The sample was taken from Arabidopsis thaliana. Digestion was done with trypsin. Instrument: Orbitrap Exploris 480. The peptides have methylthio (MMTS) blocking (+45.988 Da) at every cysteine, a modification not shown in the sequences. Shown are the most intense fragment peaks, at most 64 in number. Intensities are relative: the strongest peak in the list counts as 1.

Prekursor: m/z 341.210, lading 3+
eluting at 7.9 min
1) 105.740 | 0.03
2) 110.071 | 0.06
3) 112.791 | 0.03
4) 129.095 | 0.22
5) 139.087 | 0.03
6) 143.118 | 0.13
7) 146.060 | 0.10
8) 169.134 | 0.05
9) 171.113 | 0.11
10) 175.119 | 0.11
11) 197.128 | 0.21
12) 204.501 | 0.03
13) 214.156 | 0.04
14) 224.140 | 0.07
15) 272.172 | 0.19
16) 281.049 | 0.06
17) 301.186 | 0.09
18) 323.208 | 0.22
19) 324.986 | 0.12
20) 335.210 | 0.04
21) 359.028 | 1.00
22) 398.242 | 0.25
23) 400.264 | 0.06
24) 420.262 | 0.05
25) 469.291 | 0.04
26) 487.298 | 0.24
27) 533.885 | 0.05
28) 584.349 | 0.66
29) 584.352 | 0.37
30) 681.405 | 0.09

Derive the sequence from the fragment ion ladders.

The 3+ precursor at m/z 341.210 corresponds to a neutral mass of 1020.608 Da.

Take water plus a proton (19.018) as the start and read the y series from the C-terminus:
y1 175.119: +156.101 = R
y2 272.172: +97.053 = P
y3 400.264: +128.092 = K
y4 487.298: +87.034 = S
y5 584.352: +97.054 = P
y6 681.405: +97.053 = P
How far from the last y ion to MH+? 340.21 = a gap (residues unknown)

That gives [340.21 Da]PPSKPR; these steps do not settle the rest.

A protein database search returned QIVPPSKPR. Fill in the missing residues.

340.21 = QIV (calculated 340.211)
Its calculated mass is 1020.608 Da, and the precursor gives 1020.608.

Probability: 99%
Ion assignments:
175.119 y1
214.156 a2
224.140 b2-H2O
272.172 y2
323.208 b3-H2O
335.210 precursor-H2O+++
400.264 y3
420.262 b4-H2O
469.291 y4-H2O
487.298 y4
584.352 y5
681.405 y6